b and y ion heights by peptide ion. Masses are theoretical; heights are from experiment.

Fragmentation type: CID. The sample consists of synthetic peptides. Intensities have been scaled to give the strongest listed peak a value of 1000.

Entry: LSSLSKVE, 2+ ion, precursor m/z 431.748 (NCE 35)
(148.0604,73) y1
(201.1234,355) b2
(247.1288,45) y2
(288.1554,26) b3
(288.1736,26) y5²⁺
(308.6869,2) b6²⁺
(331.6896,66) y6²⁺
(358.2211,12) b7²⁺
(375.2056,98) y7²⁺
(375.2238,98) y3
(401.2395,77) b4
(462.2558,348) y4
(488.2715,33) b5
(575.3399,130) y5
(616.3665,50) b6
(662.3719,1000) y6
(715.4349,207) b7
(749.4039,134) y7

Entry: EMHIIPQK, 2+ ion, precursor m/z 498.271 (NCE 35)
(147.1128,22) y1
(243.1577,10) y4²⁺
(256.1203,1) b4²⁺
(261.0904,21) b2
(275.1714,28) y2
(361.1887,6) b6²⁺
(368.2292,1000) y6²⁺
(372.2242,688) y3
(398.1493,171) b3
(425.2180,8) b7²⁺
(433.7495,216) y7²⁺
(485.3082,404) y4
(511.2333,122) b4
(598.3923,291) y5
(624.3174,305) b5
(721.3702,62) b6
(735.4512,118) y6
(849.4287,86) b7
(866.4917,6) y7

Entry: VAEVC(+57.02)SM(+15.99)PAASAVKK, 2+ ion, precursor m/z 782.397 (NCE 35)
(275.2078,63) y2
(300.1554,153) b3
(374.2762,41) y3
(386.2398,11) y8²⁺
(399.2238,86) b4
(445.3133,64) y4
(503.2735,14) y10²⁺
(532.3453,161) y5
(559.2545,51) b5
(583.2888,155) y11²⁺
(603.3824,107) y6
(632.8231,415) y12²⁺
(646.2865,48) b6
(674.4196,45) y7
(697.3444,257) y13²⁺
(709.3444,24) b14²⁺
(732.8629,228) y14²⁺
(771.4723,1000) y8
(793.3219,54) b7
(890.3746,8) b8
(918.5077,181) y9
(961.4117,34) b9
(1005.5397,380) y10
(1032.4489,72) b10
(1119.4810,22) b11
(1165.5704,518) y11
(1190.5181,36) b12
(1264.6388,84) y12
(1289.5864,92) b13
(1393.6814,19) y13
(1417.6814,21) b14
(1464.7185,3) y14

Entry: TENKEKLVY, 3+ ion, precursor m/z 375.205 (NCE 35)
(182.0812,474) y1
(231.0975,199) b2
(237.1214,7) b4²⁺
(261.6679,13) y4²⁺
(281.1496,29) y2
(301.6426,16) b5²⁺
(326.1892,53) y5²⁺
(345.1405,44) b3
(394.2336,17) y3
(422.2322,32) b7²⁺
(447.2582,424) y7²⁺
(471.7664,1000) b8²⁺
(473.2354,65) b4
(511.7795,150) y8²⁺
(522.3286,111) y4
(602.2780,16) b5
(843.4570,9) b7

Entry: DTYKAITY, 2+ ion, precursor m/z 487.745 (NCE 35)
(182.0812,559) y1
(217.0819,227) b2
(254.6237,1) b4²⁺
(283.1288,683) y2
(290.1423,1) b5²⁺
(298.1761,1) y5²⁺
(346.6843,1) b6²⁺
(379.7078,35) y6²⁺
(380.1452,48) b3
(396.2129,35) y3
(397.2082,69) b7²⁺
(430.2316,17) y7²⁺
(467.2500,59) y4
(508.2402,40) b4
(579.2773,43) b5
(595.3450,203) y5
(692.3614,734) b6
(758.4083,655) y6
(793.4091,1000) b7
(859.4560,1) y7

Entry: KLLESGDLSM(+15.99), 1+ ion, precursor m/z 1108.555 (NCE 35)
(355.2704,31) b3
(366.1693,11) y3
(481.1963,10) y4
(484.3130,182) b4
(538.2177,10) y5
(571.3450,151) b5
(625.2498,86) y6
(628.3665,71) b6
(743.3934,917) b7
(754.2924,85) y7
(856.4775,1000) b8
(867.3764,151) y8
(943.5095,977) b9
(980.4605,108) y9

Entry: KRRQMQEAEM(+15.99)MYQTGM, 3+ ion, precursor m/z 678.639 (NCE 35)
(207.0798,23) y2
(285.1852,7) b4²⁺
(285.2033,7) b2
(308.1275,82) y3
(350.7054,7) b5²⁺
(436.1860,46) y4
(441.3045,7) b3
(479.2560,40) b7²⁺
(569.3630,20) b4
(579.2958,90) b9²⁺
(599.2494,36) y5
(652.8135,148) b10²⁺
(700.4035,9) b5
(718.3338,173) b11²⁺
(730.2899,9) y6
(799.8654,385) b12²⁺
(828.4621,40) b6
(863.8947,1000) b13²⁺
(875.3568,2) y14²⁺
(877.3253,29) y7
(914.4186,210) b14²⁺
(942.9293,343) b15²⁺
(957.5047,12) b7
(1006.3679,21) y8
(1028.5417,8) b8
(1077.4049,18) y9
(1157.5844,6) b9
(1206.4475,1) y10
(1304.6198,1) b10